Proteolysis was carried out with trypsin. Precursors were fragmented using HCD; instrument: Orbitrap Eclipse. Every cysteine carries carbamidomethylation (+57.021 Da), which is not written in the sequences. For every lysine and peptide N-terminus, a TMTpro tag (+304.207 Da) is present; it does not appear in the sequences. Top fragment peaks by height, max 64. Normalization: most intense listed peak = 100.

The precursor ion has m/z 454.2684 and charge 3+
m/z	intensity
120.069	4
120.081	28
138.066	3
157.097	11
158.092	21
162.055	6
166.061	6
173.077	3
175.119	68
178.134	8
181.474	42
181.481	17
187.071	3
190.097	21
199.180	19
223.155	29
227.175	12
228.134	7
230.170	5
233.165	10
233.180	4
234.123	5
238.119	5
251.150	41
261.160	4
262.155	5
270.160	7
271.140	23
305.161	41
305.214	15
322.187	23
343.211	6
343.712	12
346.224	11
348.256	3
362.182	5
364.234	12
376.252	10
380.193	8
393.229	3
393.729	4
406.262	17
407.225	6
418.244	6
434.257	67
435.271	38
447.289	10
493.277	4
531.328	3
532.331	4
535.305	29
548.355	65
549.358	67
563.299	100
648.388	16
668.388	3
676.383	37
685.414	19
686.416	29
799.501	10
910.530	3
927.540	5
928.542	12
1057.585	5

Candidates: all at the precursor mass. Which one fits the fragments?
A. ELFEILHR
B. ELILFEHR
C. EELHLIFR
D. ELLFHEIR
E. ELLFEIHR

Candidate C.

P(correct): 0.99
Peak assignments: 120.081 = Imm-F, 158.092 = y1-NH3, 175.119 = y1, 199.180 = internal LI-CO, 223.155 = internal LH-CO, 227.175 = internal LI, 233.165 = internal IF-CO, 251.150 = internal LH, 261.160 = internal IF, 305.161 = y2-NH3, 305.214 = intact tag, 322.187 = y2, 343.211 = y5 2+, 362.182 = internal ELH-H2O, 364.234 = internal LHL, 380.193 = internal ELH, 406.262 = a1, 407.225 = b4 2+, 418.244 = y3-NH3, 434.257 = b1, 435.271 = y3, 493.277 = internal ELHL, 531.328 = y4-NH3, 535.305 = a2, 548.355 = y4, 563.299 = b2, 648.388 = a3, 668.388 = y5-NH3, 676.383 = b3, 685.414 = y5, 927.540 = y7